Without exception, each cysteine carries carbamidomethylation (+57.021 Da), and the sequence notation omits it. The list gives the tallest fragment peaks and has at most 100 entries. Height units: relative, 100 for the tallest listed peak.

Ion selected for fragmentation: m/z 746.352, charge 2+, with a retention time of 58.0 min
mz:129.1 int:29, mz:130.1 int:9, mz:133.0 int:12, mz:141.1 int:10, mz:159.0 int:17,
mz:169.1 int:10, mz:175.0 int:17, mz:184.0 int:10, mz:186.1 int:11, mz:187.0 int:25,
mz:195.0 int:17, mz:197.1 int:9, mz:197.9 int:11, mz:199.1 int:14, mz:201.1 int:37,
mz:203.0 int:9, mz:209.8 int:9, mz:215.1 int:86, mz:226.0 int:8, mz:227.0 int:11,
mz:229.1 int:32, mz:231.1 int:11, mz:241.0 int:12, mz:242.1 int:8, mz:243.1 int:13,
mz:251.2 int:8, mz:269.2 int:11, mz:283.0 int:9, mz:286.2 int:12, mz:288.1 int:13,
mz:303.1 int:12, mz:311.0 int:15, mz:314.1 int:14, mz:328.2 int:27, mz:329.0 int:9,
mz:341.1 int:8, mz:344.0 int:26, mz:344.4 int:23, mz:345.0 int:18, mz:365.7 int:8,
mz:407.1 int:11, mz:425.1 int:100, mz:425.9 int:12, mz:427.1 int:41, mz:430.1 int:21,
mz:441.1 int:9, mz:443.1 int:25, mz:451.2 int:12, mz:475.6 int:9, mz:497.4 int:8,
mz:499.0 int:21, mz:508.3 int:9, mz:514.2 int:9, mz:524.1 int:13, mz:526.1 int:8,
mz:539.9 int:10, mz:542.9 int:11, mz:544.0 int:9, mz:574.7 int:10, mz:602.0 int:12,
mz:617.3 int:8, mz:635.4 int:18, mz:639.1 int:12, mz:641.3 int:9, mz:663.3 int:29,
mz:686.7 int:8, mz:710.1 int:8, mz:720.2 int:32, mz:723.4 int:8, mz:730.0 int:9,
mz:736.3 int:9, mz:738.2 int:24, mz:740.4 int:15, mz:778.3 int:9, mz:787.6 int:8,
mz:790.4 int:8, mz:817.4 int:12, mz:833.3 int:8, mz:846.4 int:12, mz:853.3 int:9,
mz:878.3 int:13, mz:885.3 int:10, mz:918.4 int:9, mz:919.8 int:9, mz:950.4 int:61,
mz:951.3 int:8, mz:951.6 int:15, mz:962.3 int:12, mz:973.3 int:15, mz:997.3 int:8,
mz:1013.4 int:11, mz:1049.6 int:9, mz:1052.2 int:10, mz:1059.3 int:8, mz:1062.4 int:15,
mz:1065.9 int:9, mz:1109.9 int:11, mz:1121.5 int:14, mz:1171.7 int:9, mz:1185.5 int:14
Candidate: VDIDVPDVDVHGPD - confident, 99%
Bond coverage: 8 of 13; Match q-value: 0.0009; Observed mass: 1490.689 Da; Termini: one end was not made by the enzyme; Residues whose order the peaks leave open: V1-D2, D7-V10, P13-D14
Marked peaks: a2 = 187.0; b2-H2O = 197.1; b2 = 215.1; y2 = 231.1; y3 = 288.1; b3 = 328.2; y4-H2O = 407.1; y4 = 425.1; y8++ = 427.1; b4 = 443.1; y5 or b5-H2O = 524.1; y7-H2O = 720.2; b7-H2O = 736.3; y8 or b8 = 853.3; y9 = 950.4; y9 iso1 = 951.3; y10 or b10-H2O = 1049.6

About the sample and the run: The digestion used trypsin. The fragments were produced by HCD. Expect fragment mass errors of up to 0.5 m/z.